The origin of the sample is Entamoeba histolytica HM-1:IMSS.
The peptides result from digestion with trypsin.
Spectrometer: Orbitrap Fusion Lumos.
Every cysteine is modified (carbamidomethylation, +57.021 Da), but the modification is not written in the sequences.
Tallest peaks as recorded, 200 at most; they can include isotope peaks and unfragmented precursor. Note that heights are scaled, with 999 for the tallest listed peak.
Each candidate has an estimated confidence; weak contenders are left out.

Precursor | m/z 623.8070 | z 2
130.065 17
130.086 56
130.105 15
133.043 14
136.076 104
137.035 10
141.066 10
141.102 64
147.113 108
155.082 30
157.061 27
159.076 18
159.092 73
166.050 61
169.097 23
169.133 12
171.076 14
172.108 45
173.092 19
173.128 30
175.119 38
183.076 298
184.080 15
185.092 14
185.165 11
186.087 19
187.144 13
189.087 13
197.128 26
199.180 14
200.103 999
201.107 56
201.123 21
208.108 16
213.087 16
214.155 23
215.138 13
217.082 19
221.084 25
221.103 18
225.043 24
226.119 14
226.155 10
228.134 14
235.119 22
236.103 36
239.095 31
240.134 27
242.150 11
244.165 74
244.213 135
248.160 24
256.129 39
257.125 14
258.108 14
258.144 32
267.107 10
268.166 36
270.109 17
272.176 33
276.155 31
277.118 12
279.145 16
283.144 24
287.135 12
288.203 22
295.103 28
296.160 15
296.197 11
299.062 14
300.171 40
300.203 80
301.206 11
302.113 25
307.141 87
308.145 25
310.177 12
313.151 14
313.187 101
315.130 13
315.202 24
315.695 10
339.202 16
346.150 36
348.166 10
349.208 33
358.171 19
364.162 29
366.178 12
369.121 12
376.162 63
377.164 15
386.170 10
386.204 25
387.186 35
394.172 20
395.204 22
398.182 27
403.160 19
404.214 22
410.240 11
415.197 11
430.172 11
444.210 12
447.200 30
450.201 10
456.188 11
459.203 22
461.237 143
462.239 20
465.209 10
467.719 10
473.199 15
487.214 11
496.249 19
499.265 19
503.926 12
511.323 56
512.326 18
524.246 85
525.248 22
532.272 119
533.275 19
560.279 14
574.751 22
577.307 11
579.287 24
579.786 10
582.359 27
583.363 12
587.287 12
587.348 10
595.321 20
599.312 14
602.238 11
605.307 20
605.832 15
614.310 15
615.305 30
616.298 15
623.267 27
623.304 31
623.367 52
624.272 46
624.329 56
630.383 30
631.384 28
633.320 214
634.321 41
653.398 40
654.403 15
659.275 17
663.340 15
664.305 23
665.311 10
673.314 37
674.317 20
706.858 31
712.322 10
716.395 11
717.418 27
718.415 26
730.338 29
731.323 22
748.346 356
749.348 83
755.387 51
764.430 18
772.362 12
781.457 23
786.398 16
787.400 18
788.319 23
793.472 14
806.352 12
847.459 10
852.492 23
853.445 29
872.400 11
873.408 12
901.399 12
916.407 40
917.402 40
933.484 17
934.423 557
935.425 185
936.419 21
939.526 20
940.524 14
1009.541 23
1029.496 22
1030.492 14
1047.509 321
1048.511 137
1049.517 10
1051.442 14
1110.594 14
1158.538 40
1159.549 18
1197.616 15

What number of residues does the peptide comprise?
It contains 11 residues.

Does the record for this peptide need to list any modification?
Modifications to report: none.

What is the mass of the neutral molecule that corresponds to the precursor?
Using (m/z − 1.00728) × 2, the mass is 1245.599 Da.

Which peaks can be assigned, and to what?
130.086 [y_1-NH3], 147.113 [y_1], 155.082 [int. TA-H2O], 159.092 [Imm-W], 172.108 [a_2], 173.092 [int. TA], 183.076 [b_2-NH3], 184.080 [b_2-NH3 iso1], 186.087 [int. GQ], 189.087 [int. DT-CO], 200.103 [b_2], 201.107 [b_2 iso1], 214.155 [int. QI-CO], 217.082 [int. DT], 242.150 [int. QI], 257.125 [int. AGQ], 258.108 [int. QE], 258.144 [y_2-H2O], 272.176 [int. IW-CO], 276.155 [y_2], 296.160 [b_3-NH3], 300.171 [int. IW], 302.113 [int. WD], 313.187 [b_3], 315.130 [int. GQE], 358.171 [int. TAGQ], 386.170 [int. AGQE], 386.204 [y_3-H2O], 387.186 [y_3-NH3], 403.160 [int. WDT], 404.214 [y_3], 415.197 [int. IWD], 444.210 [y_4-NH3], 459.203 [y_8-NH3++], 461.237 [y_4], 462.239 [y_4 iso1], 467.719 [y_8++], 499.265 [b_4], 532.272 [y_5], 533.275 [y_5 iso1], 579.287 [y_10-H2O++], 579.786 [y_10-H2O++ iso1], 615.305 [y_6-H2O], 616.298 [y_6-NH3], 633.320 [y_6], 634.321 [y_6 iso1], 730.338 [y_7-H2O], 731.323 [y_7-NH3], 748.346 [y_7], 749.348 [y_7 iso1], 916.407 [y_8-H2O], 917.402 [y_8-NH3], 934.423 [y_8], 935.425 [y_8 iso1], 1029.496 [y_9-H2O], 1030.492 [y_9-H2O iso1], 1047.509 [y_9], 1048.511 [y_9 iso1], 1049.517 [y_9 iso2], 1158.538 [y_10-NH3], 1159.549 [y_10-NH3 iso1]

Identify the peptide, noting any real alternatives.
AQIWDTAGQEK
Certainty: 99%
Probably mixed in: SDKINDLM(+15.99)SESPAITTK, 3+, precursor 622.64. Ions: 248.160 [y_2], 349.208 [y_3], 630.383 [y_6], 673.314 [b_6], 717.418 [y_7], 786.398 [b_7], 933.484 [y_9]